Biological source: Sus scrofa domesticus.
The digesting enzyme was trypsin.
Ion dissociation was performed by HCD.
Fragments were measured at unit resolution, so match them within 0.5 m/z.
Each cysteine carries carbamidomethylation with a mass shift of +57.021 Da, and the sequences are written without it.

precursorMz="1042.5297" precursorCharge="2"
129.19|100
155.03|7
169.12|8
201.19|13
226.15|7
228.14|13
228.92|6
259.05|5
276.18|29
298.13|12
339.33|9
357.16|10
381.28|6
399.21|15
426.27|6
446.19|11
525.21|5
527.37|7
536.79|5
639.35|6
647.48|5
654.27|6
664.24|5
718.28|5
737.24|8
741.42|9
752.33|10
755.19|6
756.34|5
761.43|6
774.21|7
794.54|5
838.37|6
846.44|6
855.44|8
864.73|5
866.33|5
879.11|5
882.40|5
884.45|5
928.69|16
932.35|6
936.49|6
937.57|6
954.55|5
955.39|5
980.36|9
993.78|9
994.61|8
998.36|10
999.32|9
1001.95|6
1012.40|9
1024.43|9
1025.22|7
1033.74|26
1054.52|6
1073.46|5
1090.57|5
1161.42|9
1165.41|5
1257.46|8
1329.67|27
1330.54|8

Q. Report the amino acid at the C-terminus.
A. E, glutamate.

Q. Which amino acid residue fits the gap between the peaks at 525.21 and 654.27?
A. gap=129.06; residue=glutamate (E); residue mass=129.04

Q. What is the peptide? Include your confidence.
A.
1. EVKPAETPAANSDQTVAVKE: 99%

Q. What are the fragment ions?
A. 276.18 = y2 | 1329.67 = y13 | 1033.74 = precursor-H2O(2+) | 928.69 = y18(2+) | 201.19 = a2 | 446.19 = y4 | 357.16 = b3 | 1161.42 = y11 | 1330.54 = y13 iso1 | 527.37 = y5-H2O | 654.27 = b6 | 426.27 = a4 | 525.21 = b5 | 259.05 = y2-NH3 | 1073.46 = y10-NH3

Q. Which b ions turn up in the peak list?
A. b3, b5 and b6.

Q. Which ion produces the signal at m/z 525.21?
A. Peak m/z 525.21 -> b5: the first 5 residues (EVKPA), charge 1+.